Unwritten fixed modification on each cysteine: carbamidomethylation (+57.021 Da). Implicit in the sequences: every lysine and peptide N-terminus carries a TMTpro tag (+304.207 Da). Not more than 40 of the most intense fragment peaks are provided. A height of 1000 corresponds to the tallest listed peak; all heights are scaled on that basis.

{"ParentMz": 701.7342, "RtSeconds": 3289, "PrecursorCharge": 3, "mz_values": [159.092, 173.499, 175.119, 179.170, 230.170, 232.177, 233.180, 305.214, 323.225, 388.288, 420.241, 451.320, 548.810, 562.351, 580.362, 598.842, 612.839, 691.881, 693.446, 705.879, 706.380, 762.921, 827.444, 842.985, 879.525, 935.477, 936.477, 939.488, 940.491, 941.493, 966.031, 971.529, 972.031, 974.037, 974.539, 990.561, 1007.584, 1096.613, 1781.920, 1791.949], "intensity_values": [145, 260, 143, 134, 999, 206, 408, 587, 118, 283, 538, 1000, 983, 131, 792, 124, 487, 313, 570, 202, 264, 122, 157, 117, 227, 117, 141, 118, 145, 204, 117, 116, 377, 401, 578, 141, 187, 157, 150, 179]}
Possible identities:
- DKEDQWLEK [99%]
Molecular formula: C76[13C]21H154N16[15N]6O28
Calculated monoisotopic mass: 2102.1830 Da
Precursor error: -1.0 ppm
Cleavages seen: 6 of 8
Organism: Rattus norvegicus
Neutral mass: 2102.181 Da
Order taken from the database: K2-D4
Ions assigned:
451.32,y_1
548.81,b_4^2+
580.36,y_2
305.21,intact tag
693.45,y_3
420.24,b_1
612.84,b_5^2+
706.38,b_6^2+ isotope
879.53,y_4
705.88,b_6^2+
1007.58,y_5
1096.61,b_4
159.09,Imm-W
990.56,y_5-17
562.35,y_2-18

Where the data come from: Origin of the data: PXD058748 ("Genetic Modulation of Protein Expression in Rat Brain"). The sample was obtained from Rattus norvegicus. The sample: material: whole brain. Enzyme: trypsin. The fragmentation method was HCD, and the measurements were made on Orbitrap Fusion.